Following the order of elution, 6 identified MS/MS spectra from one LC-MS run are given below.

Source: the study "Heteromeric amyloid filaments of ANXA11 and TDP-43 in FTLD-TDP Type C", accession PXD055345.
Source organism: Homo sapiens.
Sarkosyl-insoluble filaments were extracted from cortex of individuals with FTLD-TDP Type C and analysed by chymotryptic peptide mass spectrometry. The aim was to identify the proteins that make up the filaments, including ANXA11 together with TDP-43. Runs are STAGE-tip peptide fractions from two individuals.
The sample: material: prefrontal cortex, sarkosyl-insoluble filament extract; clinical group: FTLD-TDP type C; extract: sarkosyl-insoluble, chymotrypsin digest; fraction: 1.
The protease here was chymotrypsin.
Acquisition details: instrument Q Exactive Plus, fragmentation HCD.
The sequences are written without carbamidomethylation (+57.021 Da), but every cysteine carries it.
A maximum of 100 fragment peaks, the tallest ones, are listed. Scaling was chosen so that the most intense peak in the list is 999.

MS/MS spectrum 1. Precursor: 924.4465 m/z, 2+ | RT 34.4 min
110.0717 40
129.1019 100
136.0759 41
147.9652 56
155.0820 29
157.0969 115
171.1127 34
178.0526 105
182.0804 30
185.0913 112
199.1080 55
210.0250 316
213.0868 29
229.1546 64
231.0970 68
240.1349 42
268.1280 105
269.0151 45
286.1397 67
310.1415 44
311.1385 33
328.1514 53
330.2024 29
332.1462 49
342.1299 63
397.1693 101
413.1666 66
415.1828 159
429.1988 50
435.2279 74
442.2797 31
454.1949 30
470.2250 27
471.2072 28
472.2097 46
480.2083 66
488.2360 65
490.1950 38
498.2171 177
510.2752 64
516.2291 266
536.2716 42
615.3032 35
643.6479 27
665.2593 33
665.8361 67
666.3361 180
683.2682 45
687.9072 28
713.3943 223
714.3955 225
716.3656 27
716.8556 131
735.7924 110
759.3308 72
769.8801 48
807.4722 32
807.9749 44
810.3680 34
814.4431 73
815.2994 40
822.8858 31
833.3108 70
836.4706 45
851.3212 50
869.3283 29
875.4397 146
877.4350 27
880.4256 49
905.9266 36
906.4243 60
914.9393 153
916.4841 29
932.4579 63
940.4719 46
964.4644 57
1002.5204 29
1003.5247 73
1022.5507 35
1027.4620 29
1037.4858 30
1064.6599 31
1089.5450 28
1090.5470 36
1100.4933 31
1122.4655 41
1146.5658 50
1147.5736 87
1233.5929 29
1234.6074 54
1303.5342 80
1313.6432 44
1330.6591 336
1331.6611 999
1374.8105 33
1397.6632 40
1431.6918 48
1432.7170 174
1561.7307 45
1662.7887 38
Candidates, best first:
1) SPTETPSGSSTTPSSGRPL via the M+2 peak, almost certain, 99%
Annotated peaks:
- 229.1546: y2 +PL
- 442.2797: y4 +GR
- 713.3943: y7 +PSS
- 814.4431: y8 +T
- 1002.5204: y10 +ST
- 1089.5450: y11 +S
- 1146.5658: y12 +G
- 1233.5929: y13 +S
- 1330.6591: y14 +P
- 665.8361: y14++
- 1431.6918: y15 +T
- 716.3656: y15++
- 185.0913: b2 +SP
- 286.1397: b3 +T
- 415.1828: b4 +E
- 516.2291: b5 +T
- 536.2716: y11-H2O++
- 1313.6432: y14-NH3
- 822.8858: y17-NH3++
- 268.1280: b3-H2O
- 397.1693: b4-H2O
- 498.2171: b5-H2O
- 157.0969: a2
- 488.2360: a5
- 914.9393: prec-NH3++
- 310.1415: PTE-H2O internal
- 328.1514: PTE internal
- 332.1462: TET internal
- 429.1988: PTET internal
- 666.3361: y14++ isotope
- 714.3955: y7 isotope
- 1003.5247: y10 isotope
- 1090.5470: y11 isotope
- 1147.5736: y12 isotope
- 1331.6611: y14 isotope

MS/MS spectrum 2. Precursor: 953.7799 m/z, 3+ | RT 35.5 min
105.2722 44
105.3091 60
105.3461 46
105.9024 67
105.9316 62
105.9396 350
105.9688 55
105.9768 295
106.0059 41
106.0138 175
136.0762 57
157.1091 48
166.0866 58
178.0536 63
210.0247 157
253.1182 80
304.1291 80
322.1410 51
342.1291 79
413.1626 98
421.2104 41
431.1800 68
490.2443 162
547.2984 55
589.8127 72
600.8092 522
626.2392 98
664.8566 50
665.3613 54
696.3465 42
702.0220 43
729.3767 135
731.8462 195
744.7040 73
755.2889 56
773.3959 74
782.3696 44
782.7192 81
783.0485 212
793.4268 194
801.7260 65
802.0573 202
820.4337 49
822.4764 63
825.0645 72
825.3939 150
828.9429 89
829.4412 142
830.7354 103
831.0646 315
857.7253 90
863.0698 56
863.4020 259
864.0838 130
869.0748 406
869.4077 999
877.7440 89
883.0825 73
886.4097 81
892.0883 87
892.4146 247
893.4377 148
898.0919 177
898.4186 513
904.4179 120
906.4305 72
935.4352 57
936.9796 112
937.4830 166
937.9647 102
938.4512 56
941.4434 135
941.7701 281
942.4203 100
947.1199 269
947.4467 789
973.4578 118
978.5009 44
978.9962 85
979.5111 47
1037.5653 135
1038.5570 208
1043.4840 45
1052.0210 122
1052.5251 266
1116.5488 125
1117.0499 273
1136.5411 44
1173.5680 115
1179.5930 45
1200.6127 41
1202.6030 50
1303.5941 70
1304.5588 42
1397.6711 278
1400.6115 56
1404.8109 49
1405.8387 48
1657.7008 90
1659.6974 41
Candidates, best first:
1) RAGVYPERVGDKEKASETEENGSDSF via the M+2 peak, almost certain, 98%
Annotated peaks:
- 166.0866: y1 +F
- 253.1182: y2 +S
- 626.2392: y6
- 755.2889: y7 +E
- 1657.7008: y15
- 547.2984: b5
- 773.3959: b7 +PE
- 1200.6127: b11
- 600.8092: b11++
- 664.8566: b12++ +K
- 729.3767: b13++ +E
- 793.4268: b14++ +K
- 828.9429: b15++ +A
- 936.9796: b17++ +SE
- 1052.0210: b19++ +TE
- 1116.5488: b20++ +E
- 1173.5680: b21++ +N
- 820.4337: b15-NH3++
- 978.5009: b18-H2O++
- 978.9962: b18-NH3++
- 947.4467: prec-NH3+++
- 136.0762: immonium Y
- 665.3613: b12++ isotope
- 829.4412: b15++ isotope
- 937.4830: b17++ isotope
- 1052.5251: b19++ isotope
- 1117.0499: b20++ isotope

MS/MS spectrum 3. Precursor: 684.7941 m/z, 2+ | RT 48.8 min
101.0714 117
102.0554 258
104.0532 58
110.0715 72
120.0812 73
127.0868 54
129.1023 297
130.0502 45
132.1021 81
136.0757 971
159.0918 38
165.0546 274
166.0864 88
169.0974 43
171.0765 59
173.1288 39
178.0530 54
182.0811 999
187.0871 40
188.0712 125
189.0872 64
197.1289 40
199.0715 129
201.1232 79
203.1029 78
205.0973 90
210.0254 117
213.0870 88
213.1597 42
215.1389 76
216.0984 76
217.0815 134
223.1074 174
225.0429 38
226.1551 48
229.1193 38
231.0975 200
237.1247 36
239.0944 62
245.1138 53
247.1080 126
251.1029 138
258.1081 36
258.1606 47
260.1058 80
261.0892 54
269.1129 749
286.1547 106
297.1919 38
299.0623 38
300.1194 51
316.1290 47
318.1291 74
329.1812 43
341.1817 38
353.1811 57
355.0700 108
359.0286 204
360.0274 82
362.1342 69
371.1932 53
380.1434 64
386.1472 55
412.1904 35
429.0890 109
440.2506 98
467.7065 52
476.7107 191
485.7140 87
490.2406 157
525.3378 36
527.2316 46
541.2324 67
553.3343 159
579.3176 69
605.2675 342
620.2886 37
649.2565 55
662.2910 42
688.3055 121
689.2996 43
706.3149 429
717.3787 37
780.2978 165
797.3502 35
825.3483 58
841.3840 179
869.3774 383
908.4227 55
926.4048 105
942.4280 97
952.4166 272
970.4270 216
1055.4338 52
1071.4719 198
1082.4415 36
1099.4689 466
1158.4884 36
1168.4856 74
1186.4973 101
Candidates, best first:
1) RFADDTYTESY via the M+1 peak, almost certain, 99%
Annotated peaks:
- 182.0811: y1 +Y
- 269.1129: y2 +S
- 490.2406: b4
- 605.2675: b5 +D
- 706.3149: b6 +T
- 869.3774: b7 +Y
- 970.4270: b8 +T
- 485.7140: b8++
- 1099.4689: b9 +E
- 1186.4973: b10 +S
- 251.1029: y2-H2O
- 380.1434: y3-H2O
- 688.3055: b6-H2O
- 952.4166: b8-H2O
- 476.7107: b8-H2O++
- 1082.4415: b9-NH3
- 541.2324: b9-H2O++
- 1168.4856: b10-H2O
- 841.3840: a7
- 942.4280: a8
- 1071.4719: a9
- 189.0872: DT-CO internal
- 199.0715: DT-H2O internal
- 203.1029: TE-CO internal
- 213.0870: TE-H2O internal
- 217.0815: DT internal
- 231.0975: TE internal
- 300.1194: TES-H2O internal
- 318.1291: TES internal
- 102.0554: immonium E
- 120.0812: immonium F
- 136.0757: immonium Y

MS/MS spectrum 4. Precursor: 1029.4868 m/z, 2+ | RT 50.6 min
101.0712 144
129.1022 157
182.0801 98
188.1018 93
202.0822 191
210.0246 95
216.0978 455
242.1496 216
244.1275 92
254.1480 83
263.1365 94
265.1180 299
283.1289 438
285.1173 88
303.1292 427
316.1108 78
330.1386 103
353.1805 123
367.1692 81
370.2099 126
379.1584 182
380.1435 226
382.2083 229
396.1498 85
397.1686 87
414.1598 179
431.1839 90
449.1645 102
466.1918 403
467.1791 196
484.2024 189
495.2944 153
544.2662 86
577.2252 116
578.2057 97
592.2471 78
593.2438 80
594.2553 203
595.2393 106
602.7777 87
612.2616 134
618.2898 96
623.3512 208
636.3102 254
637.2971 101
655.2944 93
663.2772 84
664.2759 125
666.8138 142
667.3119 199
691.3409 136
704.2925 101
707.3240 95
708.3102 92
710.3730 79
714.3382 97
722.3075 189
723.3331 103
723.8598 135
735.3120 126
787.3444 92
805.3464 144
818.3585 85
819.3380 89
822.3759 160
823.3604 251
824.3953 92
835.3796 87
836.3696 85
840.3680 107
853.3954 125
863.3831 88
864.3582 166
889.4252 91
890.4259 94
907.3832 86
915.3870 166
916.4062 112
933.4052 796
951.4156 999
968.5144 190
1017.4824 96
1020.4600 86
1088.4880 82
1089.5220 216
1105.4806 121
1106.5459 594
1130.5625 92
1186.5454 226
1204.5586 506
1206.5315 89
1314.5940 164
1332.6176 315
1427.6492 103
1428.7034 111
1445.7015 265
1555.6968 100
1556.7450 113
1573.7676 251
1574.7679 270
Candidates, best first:
1) EGEPATHTQPGVQLQSNTY via the M+1 peak, almost certain, 99%
Annotated peaks:
- 182.0801: y1 +Y
- 283.1289: y2 +T
- 397.1686: y3 +N
- 612.2616: y5 +QS
- 853.3954: y7 +QL
- 1106.5459: y10 +PGV
- 316.1108: b3 +EGE
- 484.2024: b5 +PA
- 722.3075: b7 +TH
- 823.3604: b8 +T
- 951.4156: b9 +Q
- 1105.4806: b11 +PG
- 1204.5586: b12 +V
- 602.7777: b12++
- 1332.6176: b13 +Q
- 666.8138: b13++
- 1445.7015: b14 +L
- 1573.7676: b15 +Q
- 265.1180: y2-H2O
- 379.1584: y3-H2O
- 380.1435: y3-NH3
- 467.1791: y4-NH3
- 594.2553: y5-H2O
- 595.2393: y5-NH3
- 707.3240: y6-H2O
- 708.3102: y6-NH3
- 835.3796: y7-H2O
- 836.3696: y7-NH3
- 1089.5220: y10-NH3
- 466.1918: b5-H2O
- 704.2925: b7-H2O
- 805.3464: b8-H2O
- 933.4052: b9-H2O
- 1186.5454: b12-H2O
- 1314.5940: b13-H2O
- 714.3382: b14-H2O++
- 1556.7450: b15-NH3
- 822.3759: b16-NH3++
- 1020.4600: prec-NH3++
- 188.1018: QS-CO internal
- 202.0822: SN internal
- 216.0978: QS internal
- 242.1496: QL internal
- 254.1480: PGV internal
- 285.1173: SNT-H2O internal
- 303.1292: SNT internal
- 330.1386: QSN internal
- 367.1692: HTQ internal
- 370.2099: QLQ internal
- 382.2083: QPGV internal
- 495.2944: PGVQL internal
- 623.3512: PGVQLQ internal
- 636.3102: PATHTQ internal
- 101.0712: immonium Q
- 667.3119: b13++ isotope
- 1574.7679: b15 isotope

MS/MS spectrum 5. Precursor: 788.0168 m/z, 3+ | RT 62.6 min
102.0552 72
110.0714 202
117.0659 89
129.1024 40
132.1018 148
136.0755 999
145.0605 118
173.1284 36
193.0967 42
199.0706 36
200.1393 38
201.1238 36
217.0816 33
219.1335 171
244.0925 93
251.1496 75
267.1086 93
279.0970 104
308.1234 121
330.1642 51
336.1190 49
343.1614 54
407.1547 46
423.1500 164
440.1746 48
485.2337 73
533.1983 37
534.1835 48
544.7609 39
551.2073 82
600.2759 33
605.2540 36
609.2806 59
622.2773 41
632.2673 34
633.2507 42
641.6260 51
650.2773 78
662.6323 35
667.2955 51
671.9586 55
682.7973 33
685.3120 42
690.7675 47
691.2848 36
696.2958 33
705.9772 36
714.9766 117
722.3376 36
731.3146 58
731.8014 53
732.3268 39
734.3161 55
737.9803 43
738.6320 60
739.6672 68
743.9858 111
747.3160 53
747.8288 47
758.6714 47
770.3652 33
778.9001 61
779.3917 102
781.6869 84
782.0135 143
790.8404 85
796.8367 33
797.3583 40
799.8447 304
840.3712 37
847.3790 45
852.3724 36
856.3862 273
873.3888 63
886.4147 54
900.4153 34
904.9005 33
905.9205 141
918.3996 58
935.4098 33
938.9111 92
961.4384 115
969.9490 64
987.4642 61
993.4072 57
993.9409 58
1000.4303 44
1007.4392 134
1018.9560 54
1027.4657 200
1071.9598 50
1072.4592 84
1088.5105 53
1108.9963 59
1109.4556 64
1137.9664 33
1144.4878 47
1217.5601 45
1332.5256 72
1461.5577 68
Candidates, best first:
1) SGYDQVLHEDETTNRMHESL via the M+1 peak, almost certain, 99%
Annotated peaks:
- 132.1018: y1 +L
- 219.1335: y2 +S
- 485.2337: y4 +HE
- 886.4147: y7 +NRM
- 987.4642: y8 +T
- 1088.5105: y9 +T
- 544.7609: y9++
- 1217.5601: y10 +E
- 609.2806: y10++
- 731.3146: y12++ +ED
- 799.8447: y13++ +H
- 856.3862: y14++ +L
- 905.9205: y15++ +V
- 969.9490: y16++ +Q
- 1027.4657: y17++ +D
- 685.3120: y17+++
- 1108.9963: y18++ +Y
- 739.6672: y18+++
- 758.6714: y19+++ +G
- 145.0605: b2 +SG
- 308.1234: b3 +Y
- 423.1500: b4 +D
- 551.2073: b5 +Q
- 650.2773: b6 +V
- 900.4153: b8 +LH
- 1144.4878: b10 +ED
- 873.3888: b15++
- 938.9111: b16++ +M
- 1007.4392: b17++ +H
- 1071.9598: b18++ +E
- 201.1238: y2-H2O
- 330.1642: y3-H2O
- 600.2759: y10-H2O++
- 790.8404: y13-H2O++
- 847.3790: y14-H2O++
- 961.4384: y16-NH3++
- 1018.9560: y17-NH3++
- 533.1983: b5-H2O
- 534.1835: b5-NH3
- 632.2673: b6-H2O
- 633.2507: b6-NH3
- 117.0659: a2
- 622.2773: a6
- 781.6869: prec-H2O+++
- 782.0135: prec-NH3+++
- 199.0706: ES-H2O internal
- 217.0816: ES internal
- 244.0925: DQ internal
- 251.1496: LH internal
- 267.1086: HE internal
- 279.0970: YD internal
- 336.1190: GYD internal
- 343.1614: DQV internal
- 407.1547: YDQ internal
- 102.0552: immonium E
- 110.0714: immonium H
- 136.0755: immonium Y
- 1072.4592: b18++ isotope

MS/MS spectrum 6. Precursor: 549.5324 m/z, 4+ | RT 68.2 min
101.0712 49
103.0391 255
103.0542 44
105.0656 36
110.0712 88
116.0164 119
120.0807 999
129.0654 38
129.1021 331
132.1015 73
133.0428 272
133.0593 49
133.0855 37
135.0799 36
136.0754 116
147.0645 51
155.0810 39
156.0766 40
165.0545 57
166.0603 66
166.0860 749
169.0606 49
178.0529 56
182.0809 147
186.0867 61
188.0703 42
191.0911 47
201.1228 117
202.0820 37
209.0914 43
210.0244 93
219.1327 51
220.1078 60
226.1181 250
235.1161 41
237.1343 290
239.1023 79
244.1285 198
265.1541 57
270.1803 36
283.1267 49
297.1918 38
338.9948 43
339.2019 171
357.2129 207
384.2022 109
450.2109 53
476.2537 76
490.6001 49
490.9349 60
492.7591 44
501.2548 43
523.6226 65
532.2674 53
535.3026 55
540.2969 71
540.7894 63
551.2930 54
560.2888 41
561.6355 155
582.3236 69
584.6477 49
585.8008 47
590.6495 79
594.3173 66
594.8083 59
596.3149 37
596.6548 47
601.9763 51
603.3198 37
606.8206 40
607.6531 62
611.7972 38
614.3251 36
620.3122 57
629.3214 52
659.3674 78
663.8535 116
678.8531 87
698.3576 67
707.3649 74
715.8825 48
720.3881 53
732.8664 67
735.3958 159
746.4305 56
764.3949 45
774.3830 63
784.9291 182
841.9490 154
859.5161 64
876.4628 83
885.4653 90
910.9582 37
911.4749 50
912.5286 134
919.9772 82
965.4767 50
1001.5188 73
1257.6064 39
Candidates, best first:
1) DKLPQPPSHREAIVNSCVF via the M+1 peak, almost certain, 99%
Annotated peaks:
- 166.0860: y1 +F
- 265.1541: y2 +V
- 244.1285: b2 +DK
- 357.2129: b3 +L
- 582.3236: b5 +PQ
- 678.8531: b12++
- 735.3958: b13++ +I
- 490.6001: b13+++
- 784.9291: b14++ +V
- 523.6226: b14+++
- 841.9490: b15++ +N
- 561.6355: b15+++
- 885.4653: b16++ +S
- 590.6495: b16+++
- 965.4767: b17++ +C
- 226.1181: b2-H2O
- 339.2019: b3-H2O
- 876.4628: b16-H2O++
- 202.0820: NS internal
- 101.0712: immonium Q
- 110.0712: immonium H
- 120.0807: immonium F
- 133.0428: immonium C(cam)
- 490.9349: b13+++ isotope